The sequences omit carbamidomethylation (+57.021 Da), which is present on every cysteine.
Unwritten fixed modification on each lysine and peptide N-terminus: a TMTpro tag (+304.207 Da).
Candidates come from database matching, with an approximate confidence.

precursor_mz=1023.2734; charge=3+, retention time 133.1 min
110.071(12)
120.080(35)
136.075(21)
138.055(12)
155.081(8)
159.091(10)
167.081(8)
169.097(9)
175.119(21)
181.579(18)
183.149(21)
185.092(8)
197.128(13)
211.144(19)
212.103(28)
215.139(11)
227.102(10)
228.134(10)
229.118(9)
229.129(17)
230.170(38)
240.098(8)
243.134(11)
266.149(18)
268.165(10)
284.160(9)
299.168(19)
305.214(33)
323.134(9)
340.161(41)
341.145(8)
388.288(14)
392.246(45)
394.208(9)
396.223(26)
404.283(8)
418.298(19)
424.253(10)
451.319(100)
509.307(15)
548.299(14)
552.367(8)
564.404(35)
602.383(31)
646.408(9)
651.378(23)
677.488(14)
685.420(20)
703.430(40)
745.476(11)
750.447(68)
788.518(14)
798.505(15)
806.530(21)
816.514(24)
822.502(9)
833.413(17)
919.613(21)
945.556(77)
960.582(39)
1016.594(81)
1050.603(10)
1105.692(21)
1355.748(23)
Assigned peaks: 451.319 = y1+ +K; 564.404 = y2+ +L; 677.488 = y3+ +L; 806.530 = y4+ +E; 919.613 = y5+ +L; 1105.692 = y6+ +W; 392.246 = b1+ +S; 602.383 = b3+ +PL; 703.430 = b4+ +T; 816.514 = b5+ +L; 945.556 = b6+ +E; 1016.594 = b7+ +A; 1355.748 = b10+ +PNQ; 788.518 = y4-H2O+; 685.420 = b4-H2O+; 798.505 = b5-H2O+; 169.097 = internal-AP; 183.149 = internal-PL-CO; 197.128 = internal-VP; 211.144 = internal-PL; 212.103 = internal-PN; 215.139 = internal-LT; 228.134 = internal-QV; 243.134 = internal-LE; 268.165 = internal-PLG; 340.161 = internal-PNQ; 396.223 = internal-PLGQ; 509.307 = internal-PLGQL; 159.091 = W immonium; 305.214 = intact tag
What it could be:
- SPLTLEAPNQVPLGQLWLELLK 99%
PTMs: only the fixed ones
Formula: C131[13C]14H237N29[15N]4O38
Residues the ladder does not order: P2-L3, P8-Q10, V11-L16

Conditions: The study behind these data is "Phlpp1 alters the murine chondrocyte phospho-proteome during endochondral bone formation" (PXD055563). Source species: Mus musculus. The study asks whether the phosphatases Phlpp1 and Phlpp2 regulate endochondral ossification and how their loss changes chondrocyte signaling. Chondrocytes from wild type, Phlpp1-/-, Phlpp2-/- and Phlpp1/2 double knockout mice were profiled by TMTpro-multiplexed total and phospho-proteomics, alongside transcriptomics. Experimental condition: material: chondrocytes; extract: total protein (unenriched); fraction: 08. The protease used was trypsin. The spectra were recorded on Orbitrap Fusion Lumos.